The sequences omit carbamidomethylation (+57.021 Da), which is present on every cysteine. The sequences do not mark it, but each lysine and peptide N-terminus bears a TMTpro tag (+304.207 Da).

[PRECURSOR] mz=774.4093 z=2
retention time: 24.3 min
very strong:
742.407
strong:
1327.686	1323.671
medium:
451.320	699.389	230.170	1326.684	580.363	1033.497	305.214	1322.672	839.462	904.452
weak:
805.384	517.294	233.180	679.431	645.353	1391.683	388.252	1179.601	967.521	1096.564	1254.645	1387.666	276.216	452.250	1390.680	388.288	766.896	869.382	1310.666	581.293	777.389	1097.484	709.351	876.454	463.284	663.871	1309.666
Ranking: {"M[+15.9949]EQCVEK": "99%"}
Modifications: oxidation on M1
Theoretical neutral mass: 1546.7980 Da
Error: +3.9 ppm
Source protein: Ras-related protein Rab-27B (RAB27B, O00194)
Residues whose order the peaks leave open: none
What each peak is: y1 451.320, y2 580.363, y3 679.431, y4 839.462, y5 967.521, y6 1096.564, b1 452.250, b2 581.293, b3 709.351, b4 869.382, b6 1097.484, b2-64 517.294, b3-64 645.353, b4-64 805.384, b5-64 904.452, b6-64 1033.497, parent-64^2 742.407, whole tag 305.214

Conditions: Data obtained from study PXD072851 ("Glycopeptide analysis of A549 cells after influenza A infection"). Sample details: organism: Homo sapiens; influenza A virus; strain: A549; material: cells; fraction: F14. The enzyme used for digestion was trypsin. Dissociation method: HCD.